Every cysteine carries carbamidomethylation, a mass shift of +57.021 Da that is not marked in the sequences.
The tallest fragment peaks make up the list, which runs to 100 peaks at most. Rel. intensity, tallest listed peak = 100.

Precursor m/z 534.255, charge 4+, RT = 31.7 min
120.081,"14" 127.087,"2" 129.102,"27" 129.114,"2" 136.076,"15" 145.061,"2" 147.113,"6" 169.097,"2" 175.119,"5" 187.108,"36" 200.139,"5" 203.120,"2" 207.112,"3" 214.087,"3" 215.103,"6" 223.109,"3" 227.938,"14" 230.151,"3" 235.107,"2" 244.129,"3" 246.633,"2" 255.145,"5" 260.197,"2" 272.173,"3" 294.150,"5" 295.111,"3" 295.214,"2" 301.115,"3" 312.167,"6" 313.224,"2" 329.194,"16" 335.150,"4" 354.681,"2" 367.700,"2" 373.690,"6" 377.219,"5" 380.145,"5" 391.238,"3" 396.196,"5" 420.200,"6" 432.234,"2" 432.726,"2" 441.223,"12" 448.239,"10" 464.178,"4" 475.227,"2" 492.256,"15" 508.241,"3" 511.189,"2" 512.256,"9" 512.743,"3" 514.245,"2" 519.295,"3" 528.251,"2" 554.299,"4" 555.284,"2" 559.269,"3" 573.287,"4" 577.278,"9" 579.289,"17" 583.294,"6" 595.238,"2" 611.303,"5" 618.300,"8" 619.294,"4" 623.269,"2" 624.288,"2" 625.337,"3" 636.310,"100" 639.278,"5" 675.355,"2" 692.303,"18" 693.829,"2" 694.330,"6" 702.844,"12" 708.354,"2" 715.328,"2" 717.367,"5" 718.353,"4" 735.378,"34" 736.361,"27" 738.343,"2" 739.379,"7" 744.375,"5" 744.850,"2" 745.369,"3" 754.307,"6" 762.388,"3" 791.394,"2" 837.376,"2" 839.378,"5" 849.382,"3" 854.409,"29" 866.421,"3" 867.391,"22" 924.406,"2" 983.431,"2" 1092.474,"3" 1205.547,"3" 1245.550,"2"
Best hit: AKLAEQAERYEDM(+15.99)AAFM(+15.99)K [90%]
Molecular formula: C91H144N24O31S2 | Share of listed intensity explained: 19% | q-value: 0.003
Labelled peaks:
y1 147.113
y2 294.150
y3 441.223
y4 512.256
y5 583.294
b2 200.139
b3 313.224
b12 2+ 702.844
y1-H2O 129.102
y2-CH4SO 230.151
y3-CH4SO 377.219
y5-CH4SO 519.295
b3-H2O 295.214
b12-NH3 2+ 694.330
immonium F 120.081
immonium R 129.114
immonium Y 136.076
Likely also present: IDKTDYMVGSYGPR (3+), giving y1 175.119, y2 272.173, y3 329.194, y4 492.256, b5 573.287, y5 579.289, y6 636.310, y7 735.378, y8 866.421, b7 867.391

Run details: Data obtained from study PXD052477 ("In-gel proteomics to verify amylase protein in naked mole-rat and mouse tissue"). The study covers Mus musculus and Heterocephalus glaber. Conditions of this sample: extract: in-gel tryptic digest. The protease here was trypsin. Spectra were recorded on Orbitrap Exploris 480 using HCD fragmentation.